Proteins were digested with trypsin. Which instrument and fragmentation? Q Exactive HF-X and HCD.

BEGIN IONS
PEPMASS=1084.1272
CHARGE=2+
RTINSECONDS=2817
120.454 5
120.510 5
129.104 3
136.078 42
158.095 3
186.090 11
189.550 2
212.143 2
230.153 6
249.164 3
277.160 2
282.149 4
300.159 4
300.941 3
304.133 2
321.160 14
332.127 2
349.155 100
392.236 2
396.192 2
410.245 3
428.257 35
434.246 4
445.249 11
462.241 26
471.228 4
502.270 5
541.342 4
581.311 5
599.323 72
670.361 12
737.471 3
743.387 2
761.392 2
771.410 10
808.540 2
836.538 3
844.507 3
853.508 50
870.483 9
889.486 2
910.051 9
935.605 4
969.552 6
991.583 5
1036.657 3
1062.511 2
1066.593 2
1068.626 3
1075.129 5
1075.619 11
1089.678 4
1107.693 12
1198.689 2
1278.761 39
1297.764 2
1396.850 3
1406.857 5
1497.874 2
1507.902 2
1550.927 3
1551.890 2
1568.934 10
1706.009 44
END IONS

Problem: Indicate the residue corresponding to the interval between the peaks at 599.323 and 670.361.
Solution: The spacing comes out at 71.038. That corresponds to alanine (A), residue mass 71.037.

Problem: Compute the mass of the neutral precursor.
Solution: Mass (neutral) 2166.240 Da, computed as (m/z − 1.00728) × 2.

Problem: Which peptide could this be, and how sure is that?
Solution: NAYIPTTKPIVVVTAPGPGSGK - 0.99

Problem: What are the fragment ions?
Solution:
m/z 129.104: y1-H2O
m/z 136.078: imm(Y)
m/z 158.095: a2
m/z 186.090: b2
m/z 212.143: int(TK-H2O)
m/z 230.153: int(TK)
m/z 249.164: int(YI-CO)
m/z 277.160: int(YI)
m/z 282.149: int(PTT-H2O)
m/z 300.159: int(PTT)
m/z 321.160: a3
m/z 332.127: b3-NH3
m/z 349.155: b3
m/z 396.192: int(PGPGS)
m/z 428.257: int(PTTK)
m/z 434.246: a4
m/z 445.249: y5
m/z 462.241: b4
m/z 502.270: y6
m/z 581.311: y7-H2O
m/z 599.323: y7
m/z 670.361: y8
m/z 743.387: b7-H2O
m/z 761.392: b7
m/z 771.410: y9
m/z 844.507: y18-H2O²⁺
m/z 853.508: y18²⁺
m/z 870.483: y10
m/z 889.486: b8
m/z 910.051: y19²⁺
m/z 969.552: y11
m/z 991.583: y20²⁺
m/z 1068.626: y12
m/z 1075.129: precursor-H2O²⁺
m/z 1075.619: precursor-NH3²⁺
m/z 1198.689: b11
m/z 1278.761: y14
m/z 1297.764: b12
m/z 1396.850: b13
m/z 1406.857: y15
m/z 1507.902: y16
m/z 1550.927: b15-H2O
m/z 1551.890: b15-NH3
m/z 1568.934: b15
m/z 1706.009: y18

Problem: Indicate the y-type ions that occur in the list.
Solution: y5, y6, y7, y8, y9, y10, y11, y12, y14, y15, y16, y18, y19 and y20.

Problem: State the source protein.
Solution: DUF1846 domain-containing protein (BTBSAS_50129, A0A1D2LNM7, Brochothrix thermosphacta), residues 161 to 182.

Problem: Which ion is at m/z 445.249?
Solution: The signal at m/z 445.249 corresponds to y5, namely the last 5 residues (PGSGK), charge 1+.